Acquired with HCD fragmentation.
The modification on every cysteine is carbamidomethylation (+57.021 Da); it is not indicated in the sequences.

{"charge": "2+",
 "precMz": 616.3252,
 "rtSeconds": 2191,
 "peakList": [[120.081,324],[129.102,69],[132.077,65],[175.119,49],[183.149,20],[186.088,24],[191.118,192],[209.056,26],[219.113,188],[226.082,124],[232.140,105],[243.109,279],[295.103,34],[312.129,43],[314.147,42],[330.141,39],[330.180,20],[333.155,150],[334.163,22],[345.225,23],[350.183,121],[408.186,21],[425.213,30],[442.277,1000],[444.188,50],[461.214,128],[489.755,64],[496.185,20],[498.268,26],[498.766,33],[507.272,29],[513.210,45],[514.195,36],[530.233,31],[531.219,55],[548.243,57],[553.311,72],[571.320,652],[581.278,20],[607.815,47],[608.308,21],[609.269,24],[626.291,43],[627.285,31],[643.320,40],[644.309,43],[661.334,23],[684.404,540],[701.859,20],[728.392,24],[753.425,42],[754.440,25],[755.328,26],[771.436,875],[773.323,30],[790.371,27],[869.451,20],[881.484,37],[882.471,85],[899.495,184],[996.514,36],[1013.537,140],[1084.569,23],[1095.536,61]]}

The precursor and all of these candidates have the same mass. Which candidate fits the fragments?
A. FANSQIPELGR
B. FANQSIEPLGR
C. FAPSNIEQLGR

The answer is B.

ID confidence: 0.99
Marked peaks: 175.119 -> y1 +R, 232.140 -> y2 +G, 345.225 -> y3 +L, 442.277 -> y4 +P, 571.320 -> y5 +E, 684.404 -> y6 +I, 771.436 -> y7 +S, 899.495 -> y8 +Q, 1013.537 -> y9 +N, 507.272 -> y9++, 1084.569 -> y10 +A, 219.113 -> b2 +FA, 333.155 -> b3 +N, 461.214 -> b4 +Q, 548.243 -> b5 +S, 661.334 -> b6 +I, 790.371 -> b7 +E, 553.311 -> y5-H2O, 753.425 -> y7-H2O, 881.484 -> y8-H2O, 882.471 -> y8-NH3, 996.514 -> y9-NH3, 498.268 -> y9-H2O++, 444.188 -> b4-NH3, 530.233 -> b5-H2O, 531.219 -> b5-NH3, 643.320 -> b6-H2O, 644.309 -> b6-NH3, 191.118 -> a2, 607.815 -> p-NH3++, 186.088 -> internal AN, 243.109 -> internal NQ, 312.129 -> internal NQS-H2O, 314.147 -> internal ANQ, 330.141 -> internal NQS, 120.081 -> immonium F